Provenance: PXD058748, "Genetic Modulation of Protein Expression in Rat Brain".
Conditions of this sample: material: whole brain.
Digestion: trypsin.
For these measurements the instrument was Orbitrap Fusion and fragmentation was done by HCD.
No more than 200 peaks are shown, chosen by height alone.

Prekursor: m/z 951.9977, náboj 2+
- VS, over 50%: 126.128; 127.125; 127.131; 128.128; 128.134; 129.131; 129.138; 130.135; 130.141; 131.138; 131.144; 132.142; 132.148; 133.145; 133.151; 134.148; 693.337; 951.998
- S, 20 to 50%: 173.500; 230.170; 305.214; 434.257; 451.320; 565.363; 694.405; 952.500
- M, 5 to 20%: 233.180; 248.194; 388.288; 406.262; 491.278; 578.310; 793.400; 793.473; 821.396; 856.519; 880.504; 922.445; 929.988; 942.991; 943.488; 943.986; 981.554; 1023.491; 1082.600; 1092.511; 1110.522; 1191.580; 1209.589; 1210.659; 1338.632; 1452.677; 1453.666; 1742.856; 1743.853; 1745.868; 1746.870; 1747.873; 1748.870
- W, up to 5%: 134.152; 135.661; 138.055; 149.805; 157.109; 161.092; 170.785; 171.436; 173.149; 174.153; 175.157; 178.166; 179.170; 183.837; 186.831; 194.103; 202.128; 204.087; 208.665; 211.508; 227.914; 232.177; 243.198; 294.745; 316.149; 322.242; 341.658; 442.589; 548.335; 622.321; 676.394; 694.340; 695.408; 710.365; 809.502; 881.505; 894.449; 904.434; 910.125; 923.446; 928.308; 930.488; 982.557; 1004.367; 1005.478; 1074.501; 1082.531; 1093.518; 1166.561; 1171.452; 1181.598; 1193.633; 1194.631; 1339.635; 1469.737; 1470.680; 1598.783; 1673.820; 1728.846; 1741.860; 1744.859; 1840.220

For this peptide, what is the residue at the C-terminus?
Lysine, symbol K.

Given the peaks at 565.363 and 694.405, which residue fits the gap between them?
The difference is 129.042, which corresponds to glutamate (E), residue mass 129.043.

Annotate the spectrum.
951.998  parent++
130.141  reporter ion
133.151  reporter ion
133.145  reporter ion
129.138  reporter ion
129.131  reporter ion
130.135  reporter ion
128.134  reporter ion
127.125  reporter ion
128.128  reporter ion
134.148  reporter ion
132.148  reporter ion
127.131  reporter ion
132.142  reporter ion
131.144  reporter ion
126.128  reporter ion
693.337  b4+
131.138  reporter ion
451.320  y1+
434.257  b1+
952.500  parent++ M+1
305.214  intact tag
694.405  y3+
565.363  y2+
821.396  b5+
943.488  parent-NH3++
880.504  y5+
981.554  y6+
1338.632  b10+
1110.522  b8+
793.473  y4+
1210.659  y8+
1082.600  y7+
406.262  a1+
1191.580  b9-H2O+
922.445  b6+
578.310  b3+
1092.511  b8-H2O+
942.991  parent-H2O++
1023.491  b7+
1209.589  b9+
1452.677  b11+
491.278  b2+
943.986  parent-NH3++ M+1
793.400  a5+
1469.737  y11+
1193.633  y8-NH3+
1005.478  b7-H2O+
904.434  b6-H2O+
1194.631  y8-NH3+ M+1
1181.598  a9+
695.408  y3+ M+1
548.335  y2-NH3+
676.394  y3-H2O+
894.449  a6+
694.340  b4+ M+1
1339.635  b10+ M+1
982.557  y6+ M+1
923.446  b6+ M+1
881.505  y5+ M+1
316.149  internal SVE
1093.518  b8-H2O+ M+1
1082.531  a8+
134.152  reporter ion

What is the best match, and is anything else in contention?
(tmtpro)-EGSDQTTSVENK(tmtpro) - 99%

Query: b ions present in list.
b1, b2, b3, b4, b5, b6, b7, b8, b9, b10 and b11.

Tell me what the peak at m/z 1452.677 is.
m/z 1452.677 is b11+: the first 11 residues (EGSDQTTSVEN), charge 1+.

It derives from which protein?
PHD finger protein 3 (Phf3, D3ZKI5), residues 679 to 690.

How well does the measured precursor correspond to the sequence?
m/z calculated: 951.9986. Resulting error: -1.0 ppm.